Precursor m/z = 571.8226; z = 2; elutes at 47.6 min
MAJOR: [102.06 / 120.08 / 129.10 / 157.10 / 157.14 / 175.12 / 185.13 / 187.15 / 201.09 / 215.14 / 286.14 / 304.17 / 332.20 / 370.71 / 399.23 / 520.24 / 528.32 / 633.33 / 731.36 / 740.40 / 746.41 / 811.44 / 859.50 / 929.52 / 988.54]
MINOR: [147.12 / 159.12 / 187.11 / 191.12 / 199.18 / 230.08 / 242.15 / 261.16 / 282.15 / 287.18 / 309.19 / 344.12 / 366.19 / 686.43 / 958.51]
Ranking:
1. ALFAPDGPLNK, probability 99%
Modifications: none; Chemical formula: C53H83N13O15; Bond coverage: 6 of 10; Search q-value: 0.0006; Residues whose order the peaks leave open: A1-L2, P5-D6, G7-L9
Peak labels: 147.12 [y1], 261.16 [y2], 528.32 [y5], 740.40 [y7], 370.71 [y7++], 811.44 [y8], 958.51 [y9], 185.13 [b2], 332.20 [b3], 129.10 [y1-H2O], 157.14 [a2], 120.08 [imm(F)]
Apparently also in the isolation window: GVEIILTDER (2+, m/z 572.82): 157.10 [b2], 175.12 [y1], 286.14 [b3], 304.17 [y2], 399.23 [b4], 520.24 [y4], 633.33 [y5], 746.41 [y6], 859.50 [y7], 988.54 [y8]

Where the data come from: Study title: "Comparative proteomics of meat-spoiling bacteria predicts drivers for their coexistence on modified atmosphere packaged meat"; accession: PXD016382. The sample: material: bacterial cells; medium: meat simulation medium; time: exponential growth phase. Enzyme used for proteolysis: trypsin. Fragmentation: HCD; instrument: Q Exactive HF-X.